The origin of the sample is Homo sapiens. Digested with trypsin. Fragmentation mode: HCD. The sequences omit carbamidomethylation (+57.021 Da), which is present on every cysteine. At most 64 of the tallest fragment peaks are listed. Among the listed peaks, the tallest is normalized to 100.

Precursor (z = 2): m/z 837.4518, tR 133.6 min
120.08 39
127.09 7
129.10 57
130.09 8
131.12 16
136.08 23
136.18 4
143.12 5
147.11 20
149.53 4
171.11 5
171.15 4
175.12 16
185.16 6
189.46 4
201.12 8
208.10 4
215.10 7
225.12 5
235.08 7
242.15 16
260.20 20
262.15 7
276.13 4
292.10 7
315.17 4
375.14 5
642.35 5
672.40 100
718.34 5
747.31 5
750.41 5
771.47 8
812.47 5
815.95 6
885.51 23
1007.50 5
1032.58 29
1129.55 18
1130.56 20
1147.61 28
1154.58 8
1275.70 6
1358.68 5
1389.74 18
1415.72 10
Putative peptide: (+43.01)-LQGGKDFNVPLSISR
Match probability: 0.99
Mods: carbamylation on the N-terminus | Formula: C73H120N22O23 | Precursor error: -0.4 ppm | Matched intensity: 55% | Cleavages seen: 9 of 14 | Protein: PDZ and LIM domain protein 7 (PDLIM7, Q9NR12) | Organism: Homo sapiens | Precursor neutral mass: 1672.889 Da
Fragment assignments:
- y6, 672.40
- a1, 129.10
- F immonium, 120.08
- y9, 1032.58
- y10, 1147.61
- y8, 885.51
- y13, 1389.74
- y1, 175.12
- internal-LS, 201.12
- y7, 771.47
- y2, 262.15
- y11, 1275.70